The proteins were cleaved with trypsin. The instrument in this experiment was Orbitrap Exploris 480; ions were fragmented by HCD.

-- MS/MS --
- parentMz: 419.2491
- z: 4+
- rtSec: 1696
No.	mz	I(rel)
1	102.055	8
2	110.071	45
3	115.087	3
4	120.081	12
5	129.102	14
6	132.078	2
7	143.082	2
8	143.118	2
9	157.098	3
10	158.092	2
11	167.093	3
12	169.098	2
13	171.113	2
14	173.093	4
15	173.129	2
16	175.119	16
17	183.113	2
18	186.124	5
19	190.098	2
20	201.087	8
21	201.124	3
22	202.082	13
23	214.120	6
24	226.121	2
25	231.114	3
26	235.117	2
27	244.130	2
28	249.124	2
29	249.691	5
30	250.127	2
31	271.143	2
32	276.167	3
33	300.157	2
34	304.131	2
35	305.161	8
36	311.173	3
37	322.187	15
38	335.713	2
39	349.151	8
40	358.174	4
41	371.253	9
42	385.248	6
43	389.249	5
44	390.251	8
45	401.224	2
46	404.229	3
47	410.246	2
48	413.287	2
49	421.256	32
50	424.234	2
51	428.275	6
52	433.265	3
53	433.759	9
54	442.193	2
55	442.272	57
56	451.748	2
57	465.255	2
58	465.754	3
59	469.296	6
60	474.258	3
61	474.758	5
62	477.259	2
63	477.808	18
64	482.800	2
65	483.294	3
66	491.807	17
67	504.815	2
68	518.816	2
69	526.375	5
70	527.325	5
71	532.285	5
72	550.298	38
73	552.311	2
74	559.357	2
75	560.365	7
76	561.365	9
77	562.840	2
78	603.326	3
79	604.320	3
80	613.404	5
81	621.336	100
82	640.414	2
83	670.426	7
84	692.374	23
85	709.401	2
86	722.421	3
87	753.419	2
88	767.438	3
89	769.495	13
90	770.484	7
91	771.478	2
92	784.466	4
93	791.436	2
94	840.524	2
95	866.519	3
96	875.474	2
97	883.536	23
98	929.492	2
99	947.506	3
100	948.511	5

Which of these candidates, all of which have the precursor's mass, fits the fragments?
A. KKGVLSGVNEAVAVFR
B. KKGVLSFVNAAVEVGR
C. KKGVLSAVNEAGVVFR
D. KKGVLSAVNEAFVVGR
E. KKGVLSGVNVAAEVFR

Pick E, KKGVLSGVNVAAEVFR.

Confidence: 0.99
Annotation:
102.055  immonium E
115.087  internal AA-CO
120.081  immonium F
129.102  b(2)²⁺
143.082  internal AA
143.118  internal VA-CO
157.098  internal GV
158.092  y(1)-NH3
171.113  internal VA
173.093  internal AE-CO
173.129  internal LS-CO
175.119  y(1)
183.113  internal LS-H2O
186.124  internal KG
201.087  internal AE
201.124  internal LS
214.120  internal VN
226.121  internal SGV-H2O
244.130  internal SGV
271.143  internal GVN
300.157  internal AEV
305.161  y(2)-NH3
311.173  y(5)²⁺
322.187  y(2)
335.713  b(7)²⁺
358.174  internal SGVN
385.248  b(8)²⁺
404.229  y(3)-NH3
413.287  b(4)
421.256  y(3)
433.265  b(9)-H2O²⁺
433.759  b(9)-NH3²⁺
442.272  b(9)²⁺
482.800  b(10)-H2O²⁺
483.294  b(10)-NH3²⁺
491.807  b(10)²⁺
518.816  b(11)-NH3²⁺
526.375  b(5)
527.325  b(11)²⁺
532.285  y(4)-H2O
550.298  y(4)
562.840  b(12)²⁺
603.326  y(5)-H2O
613.404  b(6)
621.336  y(5)
670.426  b(7)
692.374  y(6)
709.401  y(14)²⁺
769.495  b(8)
791.436  y(7)
883.536  b(9)